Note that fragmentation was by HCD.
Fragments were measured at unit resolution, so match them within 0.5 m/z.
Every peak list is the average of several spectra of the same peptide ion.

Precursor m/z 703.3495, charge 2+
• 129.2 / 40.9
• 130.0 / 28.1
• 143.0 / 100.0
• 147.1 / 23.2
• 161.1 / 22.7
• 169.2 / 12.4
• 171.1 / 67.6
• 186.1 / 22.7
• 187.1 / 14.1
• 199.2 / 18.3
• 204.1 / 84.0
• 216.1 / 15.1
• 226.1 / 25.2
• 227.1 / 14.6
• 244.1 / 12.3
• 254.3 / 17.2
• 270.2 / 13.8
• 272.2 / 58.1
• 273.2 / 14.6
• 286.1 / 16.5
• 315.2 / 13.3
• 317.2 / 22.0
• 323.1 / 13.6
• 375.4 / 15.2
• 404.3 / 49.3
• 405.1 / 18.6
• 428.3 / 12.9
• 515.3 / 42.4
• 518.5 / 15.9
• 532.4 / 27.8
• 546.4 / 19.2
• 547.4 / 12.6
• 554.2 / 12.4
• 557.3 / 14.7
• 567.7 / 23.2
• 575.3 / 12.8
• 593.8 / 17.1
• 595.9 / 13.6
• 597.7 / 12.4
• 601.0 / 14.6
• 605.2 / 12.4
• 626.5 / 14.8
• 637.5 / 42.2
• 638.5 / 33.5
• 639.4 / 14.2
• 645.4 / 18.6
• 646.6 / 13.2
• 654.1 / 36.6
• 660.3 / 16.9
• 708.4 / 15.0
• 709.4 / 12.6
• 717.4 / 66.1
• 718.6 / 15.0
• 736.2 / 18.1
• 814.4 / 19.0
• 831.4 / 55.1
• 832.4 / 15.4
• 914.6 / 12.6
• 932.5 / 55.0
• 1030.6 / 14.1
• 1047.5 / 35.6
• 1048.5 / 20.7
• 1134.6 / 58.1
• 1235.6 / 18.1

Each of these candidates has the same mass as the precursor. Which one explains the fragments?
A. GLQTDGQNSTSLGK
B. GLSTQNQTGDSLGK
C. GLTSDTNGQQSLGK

Candidate C: GLTSDTNGQQSLGK. How many b and y ions does each candidate match? 9 for A, 9 for B and 16 for C.

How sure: 99%
Fragment assignments:
y1-18: 129.2
a2: 143.0
y1: 147.1
b2: 171.1
y2-18: 186.1
y2: 204.1
a3: 244.1
b3: 272.2
y3: 317.2
y4: 404.3
y4 13C: 405.1
y5-17 or y10-18^2+: 515.3
y5: 532.4
b6-18: 557.3
b6: 575.3
y6: 660.3
y7: 717.4
y8-17: 814.4
y8: 831.4
y8 13C: 832.4
y9: 932.5
y10: 1047.5
y10 13C: 1048.5
y11: 1134.6
y12: 1235.6